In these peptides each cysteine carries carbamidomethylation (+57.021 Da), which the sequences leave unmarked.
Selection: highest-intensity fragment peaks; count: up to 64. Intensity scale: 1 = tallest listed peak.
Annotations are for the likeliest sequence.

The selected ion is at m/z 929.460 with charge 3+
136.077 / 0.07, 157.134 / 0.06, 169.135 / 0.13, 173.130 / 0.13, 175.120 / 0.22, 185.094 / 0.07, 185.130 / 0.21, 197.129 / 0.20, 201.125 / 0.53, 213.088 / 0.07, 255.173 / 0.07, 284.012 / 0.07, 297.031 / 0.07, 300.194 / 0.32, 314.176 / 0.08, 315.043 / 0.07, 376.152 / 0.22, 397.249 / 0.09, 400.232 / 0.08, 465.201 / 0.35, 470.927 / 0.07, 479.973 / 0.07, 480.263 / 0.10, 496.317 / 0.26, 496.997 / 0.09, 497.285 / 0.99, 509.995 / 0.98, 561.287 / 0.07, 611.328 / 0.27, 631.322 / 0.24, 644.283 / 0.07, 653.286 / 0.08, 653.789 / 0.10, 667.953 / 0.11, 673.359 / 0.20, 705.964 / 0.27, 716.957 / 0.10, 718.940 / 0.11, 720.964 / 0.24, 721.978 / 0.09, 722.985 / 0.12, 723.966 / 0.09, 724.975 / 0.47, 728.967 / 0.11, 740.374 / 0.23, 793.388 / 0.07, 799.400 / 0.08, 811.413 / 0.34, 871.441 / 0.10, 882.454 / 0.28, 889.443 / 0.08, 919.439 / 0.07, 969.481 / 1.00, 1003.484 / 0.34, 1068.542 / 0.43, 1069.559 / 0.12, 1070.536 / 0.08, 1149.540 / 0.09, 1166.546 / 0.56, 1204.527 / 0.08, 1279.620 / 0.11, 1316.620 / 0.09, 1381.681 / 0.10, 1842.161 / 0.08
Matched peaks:
175.120 y1
400.232 y3
497.285 y4
611.328 y5
740.374 y6
811.413 y7
882.454 y8
969.481 y9
1068.542 y10
201.125 b2
300.194 b3
397.249 b4
496.317 b5
480.263 y4-NH3
173.130 a2
169.135 int(VP-CO)
197.129 int(VP)
Putative peptide: SLVPVPNSSSSSSSSN(deam)SLVSAAENPPQR (tentative, 40%); SLVPVPN(deam)SSSSSSSSNSLVSAAENPPQR (tentative, 40%); SLVPVPNSSSSSSSSNSLVSAAENPPQR selected as M+1 (doubtful, 20%)
Measured neutral mass: 2785.358 Da

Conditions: Species of origin: Homo sapiens. The proteins underwent trypsin digestion. The spectra were recorded with HCD fragmentation.